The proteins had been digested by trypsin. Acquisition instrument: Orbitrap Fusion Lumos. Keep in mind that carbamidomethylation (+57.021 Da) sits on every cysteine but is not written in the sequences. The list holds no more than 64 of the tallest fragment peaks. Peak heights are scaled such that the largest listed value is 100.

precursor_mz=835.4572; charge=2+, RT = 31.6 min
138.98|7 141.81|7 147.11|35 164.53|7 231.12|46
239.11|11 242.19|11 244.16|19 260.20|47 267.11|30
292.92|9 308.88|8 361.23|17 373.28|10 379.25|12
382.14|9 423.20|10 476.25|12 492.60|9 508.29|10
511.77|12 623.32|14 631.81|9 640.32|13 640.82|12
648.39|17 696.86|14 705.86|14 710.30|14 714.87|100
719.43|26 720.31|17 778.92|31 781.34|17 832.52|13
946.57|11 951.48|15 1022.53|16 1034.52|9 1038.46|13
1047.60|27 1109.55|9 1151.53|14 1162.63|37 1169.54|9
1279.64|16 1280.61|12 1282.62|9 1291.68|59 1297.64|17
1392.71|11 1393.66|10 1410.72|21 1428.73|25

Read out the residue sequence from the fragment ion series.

The neutral mass of the precursor (m/z 835.4572, 2+) is 1668.900 Da.

Take water plus a proton (19.018) as the start and read the y series from the C-terminus:
y1 147.11: +128.09 = K
y2 260.20: +113.09 = L/I
y3 373.28: +113.08 = L/I
y(n) 648.39: +275.11 = tentatively F + Q, or M(+15.99) + Q, order unknown
y(n) 719.43: +71.04 = A
y(n) 832.52: +113.09 = L/I
y(n) 946.57: +114.05 = N
y(n) 1162.63: +216.06 = tentatively D + T, or E + S, order unknown
y(n) 1291.68: +129.05 = E
y(n) 1428.73: +137.05 = H
Last y ion to MH+: 241.18 = tentatively K + L/I, order unknown

The b series goes from the N-terminus, and its starting value is a proton (1.007):
b2 242.19: +241.18 = tentatively K + L/I, order unknown
b3 379.25: +137.06 = H
b4 508.29: +129.04 = E
b5 623.32: +115.03 = D
b(n) 951.48: +328.16 = an unassigned stretch
b(n) 1022.53: +71.05 = A
b(n) 1109.55: +87.02 = S
b(n) 1297.64: +188.09 = tentatively S + T, order unknown
b(n) 1410.72: +113.08 = L/I
Gap from the last b ion to MH+ - H2O: 241.18 = tentatively K + L/I, order unknown

Across the two ladders, b 623.32 to the complement of y 946.57: 101.02 = T

Result: [gap 241.18]HEDTNLAS[gap 188.09]LLK, incomplete where a mass is shown. L is written for L/I.

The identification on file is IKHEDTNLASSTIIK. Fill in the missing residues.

IK accounts for the 241.18 gap (calc. 241.179).
ST accounts for the 188.09 gap (calc. 188.080).
Peptide mass: 1668.905 Da (calculated).

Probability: 99%
Peak labels: 147.11 (y1), 260.20 (y2), 373.28 (y3), 648.39 (y6), 719.43 (y7), 832.52 (y8), 946.57 (y9), 1047.60 (y10), 1162.63 (y11), 1291.68 (y12), 1428.73 (y13), 714.87 (y13²⁺), 778.92 (y14²⁺), 242.19 (b2), 379.25 (b3), 508.29 (b4), 623.32 (b5), 951.48 (b8), 476.25 (b8²⁺), 1022.53 (b9), 511.77 (b9²⁺), 1109.55 (b10), 1297.64 (b12), 1410.72 (b13), 705.86 (b13²⁺), 361.23 (b3-H2O), 1279.64 (b12-H2O), 1280.61 (b12-NH3), 640.32 (b12-H2O²⁺), 640.82 (b12-NH3²⁺), 1392.71 (b13-H2O), 696.86 (b13-H2O²⁺), 239.11 (int HE-CO), 267.11 (int HE), 382.14 (int HED)